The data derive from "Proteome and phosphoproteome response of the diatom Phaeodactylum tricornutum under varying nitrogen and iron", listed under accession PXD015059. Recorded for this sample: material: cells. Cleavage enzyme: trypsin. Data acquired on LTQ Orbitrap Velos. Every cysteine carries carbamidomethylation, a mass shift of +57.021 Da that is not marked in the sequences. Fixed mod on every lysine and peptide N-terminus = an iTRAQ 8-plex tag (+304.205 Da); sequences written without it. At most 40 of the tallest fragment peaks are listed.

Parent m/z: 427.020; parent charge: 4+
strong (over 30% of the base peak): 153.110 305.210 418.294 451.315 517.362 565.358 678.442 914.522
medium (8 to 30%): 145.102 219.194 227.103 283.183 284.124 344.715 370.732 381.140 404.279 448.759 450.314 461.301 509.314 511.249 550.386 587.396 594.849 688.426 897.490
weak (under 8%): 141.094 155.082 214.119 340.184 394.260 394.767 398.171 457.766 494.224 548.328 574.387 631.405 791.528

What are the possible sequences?
IVNGPEILNK
Chance of being right: 0.99

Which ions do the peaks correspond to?
y1 451.315
y2 565.358
y2^2+ 283.183
y3 678.442
y4 791.528
y6^2+ 509.314
y8^2+ 594.849
b1 418.294
b2 517.362
b3 631.405
b4 688.426
b6 914.522
y2-17 548.328
b6-17 897.490
int(GP) 155.082
int(VN) 214.119
int(PE) 227.103
int(GPE) 284.124
int(PEI) 340.184
whole tag 305.210

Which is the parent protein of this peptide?
Vesicle-fusing ATPase (PHATRDRAFT_12620, B7G0L9), residues 79 to 88.

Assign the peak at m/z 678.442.
Ion y3 is the peak at m/z 678.442: the last 3 residues (LNK), charge 1+.

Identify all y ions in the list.
y1, y2, y3, y4, y6 and y8.

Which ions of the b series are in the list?
b1, b2, b3, b4 and b6.